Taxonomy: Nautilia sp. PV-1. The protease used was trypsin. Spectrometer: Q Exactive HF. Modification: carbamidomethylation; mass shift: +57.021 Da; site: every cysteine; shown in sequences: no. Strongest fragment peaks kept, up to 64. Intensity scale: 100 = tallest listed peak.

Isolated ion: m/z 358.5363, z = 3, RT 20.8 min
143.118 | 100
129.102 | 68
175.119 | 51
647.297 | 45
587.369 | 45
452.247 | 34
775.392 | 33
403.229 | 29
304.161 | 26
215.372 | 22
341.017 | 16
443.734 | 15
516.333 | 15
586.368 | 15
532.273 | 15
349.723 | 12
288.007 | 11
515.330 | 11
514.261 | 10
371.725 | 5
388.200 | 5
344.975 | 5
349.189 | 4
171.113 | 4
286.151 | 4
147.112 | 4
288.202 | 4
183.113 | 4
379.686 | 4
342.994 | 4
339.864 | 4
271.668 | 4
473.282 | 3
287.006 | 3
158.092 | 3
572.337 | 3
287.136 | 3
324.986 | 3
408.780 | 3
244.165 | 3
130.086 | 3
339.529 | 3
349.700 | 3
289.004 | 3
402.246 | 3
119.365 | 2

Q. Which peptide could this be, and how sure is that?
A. GIKKDEVER
Confidence in the match: very strong, 99%

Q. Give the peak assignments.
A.
* 143.118 = a2
* 158.092 = y1-NH3
* 171.113 = b2
* 175.119 = y1
* 271.668 = b5++
* 286.151 = y2-H2O
* 287.136 = y2-NH3
* 304.161 = y2
* 339.529 = y8+++
* 379.686 = y6-NH3++
* 388.200 = y6++
* 403.229 = y3
* 443.734 = y7-NH3++
* 452.247 = y7++
* 514.261 = y4-H2O
* 532.273 = y4
* 647.297 = y5
* 775.392 = y6